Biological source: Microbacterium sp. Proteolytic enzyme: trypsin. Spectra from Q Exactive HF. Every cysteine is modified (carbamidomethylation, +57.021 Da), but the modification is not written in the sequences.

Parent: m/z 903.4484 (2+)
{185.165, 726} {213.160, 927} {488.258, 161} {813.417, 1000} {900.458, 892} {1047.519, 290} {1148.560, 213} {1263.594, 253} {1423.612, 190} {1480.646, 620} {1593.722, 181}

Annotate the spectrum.
185.165 is a2, 213.160 is b2, 488.258 is y5, 813.417 is y8, 900.458 is y9, 1047.519 is y10, 1148.560 is y11, 1263.594 is y12, 1423.612 is y13, 1480.646 is y14, 1593.722 is y15

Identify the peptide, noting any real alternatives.
- IVIGCDTFSPDINGAAR (0.99)